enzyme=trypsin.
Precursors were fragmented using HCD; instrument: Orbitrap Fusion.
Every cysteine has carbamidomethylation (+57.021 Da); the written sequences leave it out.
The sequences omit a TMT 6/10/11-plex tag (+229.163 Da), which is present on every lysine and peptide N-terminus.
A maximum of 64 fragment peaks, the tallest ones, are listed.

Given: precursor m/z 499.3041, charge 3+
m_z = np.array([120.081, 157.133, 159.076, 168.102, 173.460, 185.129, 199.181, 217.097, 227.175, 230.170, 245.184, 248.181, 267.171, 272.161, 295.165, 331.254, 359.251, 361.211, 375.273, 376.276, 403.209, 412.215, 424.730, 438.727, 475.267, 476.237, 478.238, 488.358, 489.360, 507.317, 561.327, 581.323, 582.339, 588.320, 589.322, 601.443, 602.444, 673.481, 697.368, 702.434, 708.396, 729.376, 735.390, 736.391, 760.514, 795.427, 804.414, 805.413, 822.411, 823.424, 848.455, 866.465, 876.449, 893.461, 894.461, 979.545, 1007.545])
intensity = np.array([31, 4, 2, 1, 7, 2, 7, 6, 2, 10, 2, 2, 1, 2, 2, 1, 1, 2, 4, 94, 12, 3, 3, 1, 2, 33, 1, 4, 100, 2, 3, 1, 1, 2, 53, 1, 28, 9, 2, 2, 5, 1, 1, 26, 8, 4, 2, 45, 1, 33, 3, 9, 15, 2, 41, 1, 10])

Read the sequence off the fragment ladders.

The precursor's neutral mass is 1494.890 Da, given m/z 499.3041 and charge 3+.

y series | from C-terminus | start H2O + H+ (19.018):
y1 376.276: +357.258 = K(+229.16)
y2 489.360: +113.084 = L/I
y3 602.444: +113.084 = L/I
y4 673.481: +71.037 = A
y5 760.514: +87.033 = S
Subtracting the last y ion from MH+: 735.38 = unidentified residues

With a proton (1.007) as the starting point, the b ladder from the N-terminus reads:
b1 361.211: +360.204 = M with the terminal +229.16
b2 476.237: +115.026 = D
b3 589.322: +113.085 = L/I
b4 736.391: +147.069 = F
b5 823.424: +87.033 = S
b6 894.461: +71.037 = A
b7 1007.545: +113.084 = L/I
The last b ion falls 470.34 short of MH+ minus water, which corresponds to a gap (could be K(+229.16) + L/I, in either order)

matched_peptide = MDLFSALIK; calculated_mass = 1494.889 Da. The ladders do not distinguish L from I.

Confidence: high
Fragment ions:
- 120.081: imm. F
- 157.133: AL-CO internal
- 159.076: SA internal
- 185.129: AL internal
- 199.181: LI-CO internal
- 227.175: LI internal
- 230.170: intact tag
- 245.184: y2++
- 272.161: SAL internal
- 359.251: y1-NH3+
- 361.211: b1+
- 376.276: y1+
- 476.237: b2+
- 489.360: y2+
- 561.327: a3+
- 589.322: b3+
- 602.444: y3+
- 673.481: y4+
- 708.396: a4+
- 736.391: b4+
- 760.514: y5+
- 795.427: a5+
- 805.413: b5-H2O+
- 823.424: b5+
- 866.465: a6+
- 876.449: b6-H2O+
- 894.461: b6+
- 979.545: a7+
- 1007.545: b7+